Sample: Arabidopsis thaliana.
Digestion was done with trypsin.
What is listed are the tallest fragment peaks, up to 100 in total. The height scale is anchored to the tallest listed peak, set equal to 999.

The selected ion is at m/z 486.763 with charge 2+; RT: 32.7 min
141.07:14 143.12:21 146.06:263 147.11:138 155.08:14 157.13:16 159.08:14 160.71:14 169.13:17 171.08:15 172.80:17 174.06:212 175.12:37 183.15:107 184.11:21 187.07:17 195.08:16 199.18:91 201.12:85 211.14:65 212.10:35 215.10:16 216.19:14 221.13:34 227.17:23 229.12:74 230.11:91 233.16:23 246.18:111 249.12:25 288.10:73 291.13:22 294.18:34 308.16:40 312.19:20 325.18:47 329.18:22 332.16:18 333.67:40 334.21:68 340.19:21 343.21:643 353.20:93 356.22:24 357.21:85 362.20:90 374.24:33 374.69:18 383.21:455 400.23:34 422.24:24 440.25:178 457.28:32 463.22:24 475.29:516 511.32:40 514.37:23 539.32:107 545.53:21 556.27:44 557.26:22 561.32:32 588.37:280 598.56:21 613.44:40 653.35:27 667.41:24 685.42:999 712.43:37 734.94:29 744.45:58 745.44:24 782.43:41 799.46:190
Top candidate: [Acetyl]-MNPLTQVK (confidence 0.99)
PTMs: acetylation on the N-terminus | Chemical formula: C42H73N11O13S | Monoisotopic mass: 971.5110 Da | Share of listed intensity explained: 70% | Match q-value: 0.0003 | Measured neutral mass: 971.511 Da | Order taken from the database: none
Annotated peaks: 146.06 -> a(1) | 147.11 -> y(1) | 174.06 -> b(1) | 183.15 -> internal PL-CO | 184.11 -> internal NP-CO | 211.14 -> internal PL | 212.10 -> internal NP | 230.11 -> internal TQ | 246.18 -> y(2) | 288.10 -> b(2) | 294.18 -> internal PLT-H2O | 312.19 -> internal PLT | 325.18 -> internal NPL | 329.18 -> internal TQV | 334.21 -> y(6)-H2O^2 | 343.21 -> y(6)^2 | 357.21 -> y(3)-NH3 | 374.24 -> y(3) | 400.23 -> y(7)^2 | 440.25 -> internal PLTQ | 457.28 -> y(4)-H2O | 475.29 -> y(4) | 539.32 -> internal PLTQV | 588.37 -> y(5) | 667.41 -> y(6)-H2O | 685.42 -> y(6) | 782.43 -> y(7)-NH3 | 799.46 -> y(7)